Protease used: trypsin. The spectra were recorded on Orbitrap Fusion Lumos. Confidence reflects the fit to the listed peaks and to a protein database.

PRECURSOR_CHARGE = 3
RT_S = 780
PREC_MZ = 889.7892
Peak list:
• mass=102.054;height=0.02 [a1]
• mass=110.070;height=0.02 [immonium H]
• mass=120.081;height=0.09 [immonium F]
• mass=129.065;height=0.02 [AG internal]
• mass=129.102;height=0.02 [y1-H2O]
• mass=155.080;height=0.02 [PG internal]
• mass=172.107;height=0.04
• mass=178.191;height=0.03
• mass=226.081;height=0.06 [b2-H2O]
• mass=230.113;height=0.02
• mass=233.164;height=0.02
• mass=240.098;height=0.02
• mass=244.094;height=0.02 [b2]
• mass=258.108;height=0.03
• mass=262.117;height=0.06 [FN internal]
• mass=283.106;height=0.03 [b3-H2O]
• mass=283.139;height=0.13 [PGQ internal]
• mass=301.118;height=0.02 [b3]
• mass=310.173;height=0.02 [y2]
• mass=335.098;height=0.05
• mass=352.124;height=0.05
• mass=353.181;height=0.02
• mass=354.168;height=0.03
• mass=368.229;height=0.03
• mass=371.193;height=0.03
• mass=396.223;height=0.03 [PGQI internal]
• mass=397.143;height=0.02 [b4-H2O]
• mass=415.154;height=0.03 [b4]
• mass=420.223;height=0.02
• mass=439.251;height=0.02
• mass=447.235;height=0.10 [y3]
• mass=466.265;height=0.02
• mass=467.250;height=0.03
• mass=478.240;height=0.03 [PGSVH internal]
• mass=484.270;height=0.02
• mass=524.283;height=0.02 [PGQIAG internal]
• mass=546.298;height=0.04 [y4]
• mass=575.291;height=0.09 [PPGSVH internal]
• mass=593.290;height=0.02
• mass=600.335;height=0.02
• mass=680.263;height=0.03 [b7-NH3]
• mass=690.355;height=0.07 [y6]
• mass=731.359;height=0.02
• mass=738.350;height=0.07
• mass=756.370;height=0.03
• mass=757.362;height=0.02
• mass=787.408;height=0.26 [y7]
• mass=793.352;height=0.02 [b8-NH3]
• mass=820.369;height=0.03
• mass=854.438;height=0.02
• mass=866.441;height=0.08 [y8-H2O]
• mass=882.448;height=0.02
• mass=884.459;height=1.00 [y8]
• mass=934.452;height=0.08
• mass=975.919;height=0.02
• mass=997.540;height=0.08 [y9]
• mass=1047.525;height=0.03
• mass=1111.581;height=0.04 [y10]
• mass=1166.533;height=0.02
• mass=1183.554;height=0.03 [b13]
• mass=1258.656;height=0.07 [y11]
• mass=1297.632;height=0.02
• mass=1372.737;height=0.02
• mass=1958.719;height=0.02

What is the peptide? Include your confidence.
ENGNPGQIAGSTGLLFNLPPGSVHYK (99%)

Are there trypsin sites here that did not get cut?
Missed sites: 0.

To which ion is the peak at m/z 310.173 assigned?
Ion y2 is the peak at m/z 310.173: the last 2 residues (YK), charge 1+.

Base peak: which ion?
The ion y8 accounts for m/z 884.459: the last 8 residues (PPGSVHYK), charge 1+.